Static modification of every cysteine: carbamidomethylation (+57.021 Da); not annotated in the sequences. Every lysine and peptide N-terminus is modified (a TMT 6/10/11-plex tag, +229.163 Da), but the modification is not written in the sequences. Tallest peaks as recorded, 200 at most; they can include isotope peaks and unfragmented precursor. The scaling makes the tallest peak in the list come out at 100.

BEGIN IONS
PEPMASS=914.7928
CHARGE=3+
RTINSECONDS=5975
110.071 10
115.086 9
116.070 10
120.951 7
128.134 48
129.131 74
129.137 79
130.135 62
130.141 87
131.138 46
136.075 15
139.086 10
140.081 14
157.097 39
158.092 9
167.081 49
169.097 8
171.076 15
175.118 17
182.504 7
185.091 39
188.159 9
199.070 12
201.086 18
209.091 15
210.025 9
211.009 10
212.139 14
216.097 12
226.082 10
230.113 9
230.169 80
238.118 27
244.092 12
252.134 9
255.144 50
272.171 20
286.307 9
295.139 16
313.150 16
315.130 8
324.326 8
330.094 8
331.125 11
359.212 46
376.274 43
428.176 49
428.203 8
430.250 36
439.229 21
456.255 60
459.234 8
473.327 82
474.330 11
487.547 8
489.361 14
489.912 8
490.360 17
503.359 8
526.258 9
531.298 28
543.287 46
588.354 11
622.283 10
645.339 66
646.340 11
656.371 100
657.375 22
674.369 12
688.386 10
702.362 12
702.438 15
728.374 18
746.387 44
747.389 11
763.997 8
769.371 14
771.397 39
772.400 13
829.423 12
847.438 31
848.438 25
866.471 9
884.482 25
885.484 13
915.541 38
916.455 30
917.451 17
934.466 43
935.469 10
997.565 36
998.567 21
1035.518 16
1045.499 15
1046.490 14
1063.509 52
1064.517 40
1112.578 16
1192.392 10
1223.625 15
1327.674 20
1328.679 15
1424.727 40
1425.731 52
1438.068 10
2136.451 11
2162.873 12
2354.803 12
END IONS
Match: EATNTTSEPSAPSQDLLDLSPSPR
Probability correct: 0.99
Theoretical neutral mass: 2741.3558 Da | Share of listed intensity explained: 74% | From protein: TOM1-like protein 1 (TOM1L1, O75674) | Position in protein: 302-325 | Protein's organism: Homo sapiens | Residues the ladder does not order: P9-A11, S13-D15, P21-S22
Peak assignments:
m/z 175.12: y1
m/z 272.17: y2
m/z 456.26: y4
m/z 543.29: y5
m/z 656.37: y6
m/z 771.40: y7
m/z 884.48: y8
m/z 997.57: y9
m/z 1327.67: y12
m/z 1424.73: y13
m/z 359.21: b1
m/z 430.25: b2
m/z 531.30: b3
m/z 645.34: b4
m/z 746.39: b5
m/z 847.44: b6
m/z 934.47: b7
m/z 1063.51: b8
m/z 158.09: y1-NH3
m/z 255.14: y2-NH3
m/z 439.23: y4-NH3
m/z 526.26: y5-NH3
m/z 866.47: y8-H2O
m/z 1223.63: y11-NH3
m/z 728.37: b5-H2O
m/z 829.42: b6-H2O
m/z 916.46: b7-H2O
m/z 1045.50: b8-H2O
m/z 1035.52: a8
m/z 157.10: int PS-CO
m/z 167.08: int PS-H2O
m/z 169.10: int AP
m/z 185.09: int PS
m/z 216.10: int TN
m/z 244.09: int QD
m/z 295.14: int PSQ-H2O
m/z 313.15: int PSQ
m/z 331.13: int SQD
m/z 428.18: int PSQD
m/z 230.17: tag ion
m/z 128.13: reporter ion
m/z 129.13: reporter ion
m/z 129.14: reporter ion
m/z 130.14: reporter ion
m/z 130.14: reporter ion
m/z 131.14: reporter ion
m/z 646.34: b4 M+1
m/z 657.38: y6 M+1
m/z 747.39: b5 M+1
m/z 772.40: y7 M+1
m/z 848.44: b6 M+1
m/z 885.48: y8 M+1
m/z 917.45: b7-H2O M+1
m/z 935.47: b7 M+1
m/z 998.57: y9 M+1
m/z 1064.52: b8 M+1
m/z 1328.68: y12 M+1
m/z 1425.73: y13 M+1

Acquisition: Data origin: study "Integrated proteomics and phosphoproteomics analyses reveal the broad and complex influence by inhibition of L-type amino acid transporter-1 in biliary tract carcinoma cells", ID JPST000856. The sample analysed here came from Homo sapiens. Cells treated with JPH203 for 1 day; proteins digested, TMT-labelled, phosphopeptides enriched by immobilized metal affinity chromatography (IMAC) or whole proteome analysed; fractionated; LC-MS/MS on Q Exactive with MS2-based TMT quantitation. The sample: strain: KKU-213; material: biliary tract cancer cells; extract: whole proteome. Cleaved with trypsin. These spectra were measured on Q Exactive.